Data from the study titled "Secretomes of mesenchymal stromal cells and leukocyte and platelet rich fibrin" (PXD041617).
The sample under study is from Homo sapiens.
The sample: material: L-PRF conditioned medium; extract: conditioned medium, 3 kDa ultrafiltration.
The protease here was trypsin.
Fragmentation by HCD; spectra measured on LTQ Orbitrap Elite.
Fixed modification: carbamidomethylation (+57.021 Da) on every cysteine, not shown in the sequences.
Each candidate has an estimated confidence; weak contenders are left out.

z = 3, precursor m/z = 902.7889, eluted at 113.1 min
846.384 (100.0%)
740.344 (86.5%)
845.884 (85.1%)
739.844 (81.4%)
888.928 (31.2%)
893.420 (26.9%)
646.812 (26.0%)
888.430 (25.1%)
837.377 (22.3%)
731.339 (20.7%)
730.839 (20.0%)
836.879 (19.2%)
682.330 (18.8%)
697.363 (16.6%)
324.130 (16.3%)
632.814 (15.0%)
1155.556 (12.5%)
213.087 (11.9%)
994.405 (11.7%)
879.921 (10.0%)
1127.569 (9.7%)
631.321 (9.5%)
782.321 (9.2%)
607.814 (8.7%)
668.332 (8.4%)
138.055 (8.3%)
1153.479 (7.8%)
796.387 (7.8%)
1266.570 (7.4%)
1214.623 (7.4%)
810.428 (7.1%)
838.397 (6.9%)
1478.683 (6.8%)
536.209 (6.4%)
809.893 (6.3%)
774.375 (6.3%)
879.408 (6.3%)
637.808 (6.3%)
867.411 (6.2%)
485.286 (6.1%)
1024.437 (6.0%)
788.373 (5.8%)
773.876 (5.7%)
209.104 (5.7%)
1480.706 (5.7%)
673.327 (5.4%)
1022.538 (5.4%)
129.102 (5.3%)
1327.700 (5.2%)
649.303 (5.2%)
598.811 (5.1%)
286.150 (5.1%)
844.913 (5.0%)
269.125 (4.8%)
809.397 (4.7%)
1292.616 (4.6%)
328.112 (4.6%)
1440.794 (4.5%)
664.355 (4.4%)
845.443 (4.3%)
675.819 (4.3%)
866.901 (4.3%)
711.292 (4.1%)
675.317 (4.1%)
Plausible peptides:
#1 ISQLTRMGPTELLIEM[Oxidation]EDWKGDK (25%)
#2 ISQLTRMGPTELLIEMEDW[Oxidation]KGDK (10%)
Observed mass: 2705.345 Da
Ion assignments, assuming the first: y6-17 (731.339), b11(2+) (607.814), y9 (1153.479), y10 (1266.570), b11 (1214.623), y8 (1024.437), y1-18 (129.102), b12 (1327.700), b11-18(2+) (598.811), b13 (1440.794), b12(2+) (664.355)